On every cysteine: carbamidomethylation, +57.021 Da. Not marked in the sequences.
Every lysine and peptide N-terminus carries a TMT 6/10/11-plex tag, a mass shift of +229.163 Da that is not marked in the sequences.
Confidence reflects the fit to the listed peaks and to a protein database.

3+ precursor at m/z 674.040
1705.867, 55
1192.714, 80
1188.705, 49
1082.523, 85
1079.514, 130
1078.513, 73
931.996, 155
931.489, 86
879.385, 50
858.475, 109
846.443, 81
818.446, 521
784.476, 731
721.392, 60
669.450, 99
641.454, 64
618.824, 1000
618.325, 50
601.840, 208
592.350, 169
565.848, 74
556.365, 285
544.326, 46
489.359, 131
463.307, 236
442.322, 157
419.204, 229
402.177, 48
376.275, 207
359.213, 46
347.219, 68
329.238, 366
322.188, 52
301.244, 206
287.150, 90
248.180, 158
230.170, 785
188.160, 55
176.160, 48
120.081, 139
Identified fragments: 376.28 is y1 +K, 463.31 is y2 +S, 592.35 is y3 +E, 721.39 is y4 +E, 818.45 is y5 +P, 618.82 is y8++ +FRD, 846.44 is y12++, 329.24 is b1 +V, 442.32 is b2 +I, 556.37 is b3 +N, 669.45 is b4 +I, 784.48 is b5 +D, 544.33 is b7++ +FR, 601.84 is b8++ +D, 301.24 is a1, 641.45 is a4, 419.20 is internal DFR, 120.08 is imm(F), 230.17 is intact tag
Potential peptides: {"VINIDFRDPEESK": "99%"}
Modifications: only the fixed ones | Formula: C84[13C]8H148N20[15N]2O28 | Calculated mass: 2019.1043 Da | Bond coverage: 11 of 12 | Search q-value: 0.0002 | Protein: Prolyl endopeptidase (PREP, P48147) | Protein's organism: Homo sapiens | Measured neutral mass: 2019.098 Da | Order taken from the database: F6-R7

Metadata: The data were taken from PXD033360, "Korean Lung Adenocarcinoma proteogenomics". This sample is of Homo sapiens origin. Conditions of this sample: material: lung tissue; clinical group: never-smoker lung adenocarcinoma without EGFR or ALK alteration; extract: tryptic peptides, high-pH reversed-phase fraction, global proteome; fraction: 19. The digest was prepared with trypsin. The fragmentation method was HCD, and the measurements were made on Q Exactive.